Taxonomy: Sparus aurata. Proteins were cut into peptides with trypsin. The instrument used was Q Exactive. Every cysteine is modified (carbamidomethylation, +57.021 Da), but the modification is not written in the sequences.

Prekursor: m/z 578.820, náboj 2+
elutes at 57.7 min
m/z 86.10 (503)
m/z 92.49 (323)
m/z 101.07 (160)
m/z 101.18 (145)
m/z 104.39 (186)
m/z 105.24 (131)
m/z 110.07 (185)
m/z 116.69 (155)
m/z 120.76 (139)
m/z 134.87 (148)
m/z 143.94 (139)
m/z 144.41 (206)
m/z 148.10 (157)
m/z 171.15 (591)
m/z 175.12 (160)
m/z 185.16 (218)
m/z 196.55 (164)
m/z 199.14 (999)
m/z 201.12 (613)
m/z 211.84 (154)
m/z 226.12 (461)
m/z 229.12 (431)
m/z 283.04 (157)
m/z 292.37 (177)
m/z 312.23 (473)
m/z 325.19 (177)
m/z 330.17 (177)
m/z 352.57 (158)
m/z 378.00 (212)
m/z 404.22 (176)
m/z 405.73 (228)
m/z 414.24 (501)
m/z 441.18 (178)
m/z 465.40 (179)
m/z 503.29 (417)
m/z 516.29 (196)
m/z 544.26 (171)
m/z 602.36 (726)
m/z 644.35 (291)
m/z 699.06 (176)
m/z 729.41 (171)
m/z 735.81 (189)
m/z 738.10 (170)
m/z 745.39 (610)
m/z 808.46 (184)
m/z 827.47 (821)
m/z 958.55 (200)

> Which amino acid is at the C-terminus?
Arginine, R.

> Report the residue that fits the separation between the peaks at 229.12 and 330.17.
Gap of 101.05 observed, consistent with residue mass 101.05 for threonine (T).

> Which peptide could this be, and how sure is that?
DLTPQVVSAAR (99%)

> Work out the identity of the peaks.
| m/z | ion |
|---|---|
| 86.10 | L/I immonium |
| 101.07 | Q immonium |
| 175.12 | y1 |
| 201.12 | a2 |
| 229.12 | b2 |
| 325.19 | int. PQV |
| 330.17 | b3 |
| 404.22 | y4 |
| 405.73 | y8-NH3^2 |
| 414.24 | y8^2 |
| 503.29 | y5 |
| 602.36 | y6 |
| 827.47 | y8 |
Likely interfering peptide: VVLVTGAGGGIGR/2 at m/z 578.35, with b2 199.14, b3 312.23, y6 516.29, y8 644.35, y9 745.39